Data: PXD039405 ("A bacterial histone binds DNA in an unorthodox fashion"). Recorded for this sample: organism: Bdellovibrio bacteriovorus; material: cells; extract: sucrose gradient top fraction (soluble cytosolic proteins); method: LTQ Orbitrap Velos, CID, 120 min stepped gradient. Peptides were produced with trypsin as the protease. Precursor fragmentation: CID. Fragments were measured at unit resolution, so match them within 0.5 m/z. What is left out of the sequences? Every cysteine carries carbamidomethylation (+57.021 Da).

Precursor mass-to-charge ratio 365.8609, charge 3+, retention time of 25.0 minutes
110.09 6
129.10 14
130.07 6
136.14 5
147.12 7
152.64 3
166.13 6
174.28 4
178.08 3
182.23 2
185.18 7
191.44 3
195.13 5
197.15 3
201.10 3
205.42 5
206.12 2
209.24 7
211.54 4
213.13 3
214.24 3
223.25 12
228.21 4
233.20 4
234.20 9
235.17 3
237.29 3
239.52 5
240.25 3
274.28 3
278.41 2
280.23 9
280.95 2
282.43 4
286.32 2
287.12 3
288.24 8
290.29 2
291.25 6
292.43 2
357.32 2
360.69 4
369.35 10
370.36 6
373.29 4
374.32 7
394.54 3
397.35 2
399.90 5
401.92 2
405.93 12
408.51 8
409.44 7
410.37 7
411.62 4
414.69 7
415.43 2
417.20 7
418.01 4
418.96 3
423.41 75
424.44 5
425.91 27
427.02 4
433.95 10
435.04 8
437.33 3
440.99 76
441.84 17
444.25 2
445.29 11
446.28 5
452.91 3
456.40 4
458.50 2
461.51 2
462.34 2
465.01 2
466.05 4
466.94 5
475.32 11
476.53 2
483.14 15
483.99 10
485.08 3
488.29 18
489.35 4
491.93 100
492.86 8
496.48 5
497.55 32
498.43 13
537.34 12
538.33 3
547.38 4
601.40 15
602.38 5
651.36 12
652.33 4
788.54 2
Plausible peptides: {"LHGHNYQVK": "99%"}
Theoretical neutral mass: 1094.5621 Da | Precursor mass error: -1.1 ppm | Organism: Bdellovibrio bacteriovorus | Neutral mass: 1094.561 Da | Residues the ladder does not order: G3-H4
Marked peaks:
| m/z | ion |
|---|---|
| 110.09 | Imm-H |
| 129.10 | y_1-H2O |
| 136.14 | Imm-Y |
| 147.12 | y_1 |
| 223.25 | b_4++ or a_2 |
| 280.23 | b_5++ or a_3 |
| 374.32 | y_3 |
| 423.41 | y_7++ |
| 425.91 | b_7++ |
| 445.29 | b_4 |
| 475.32 | b_8++ |
| 491.93 | y_8++ |
| 537.34 | y_4 |
| 538.33 | y_4 M+1 |
| 651.36 | y_5 |
| 652.33 | y_5 M+1 |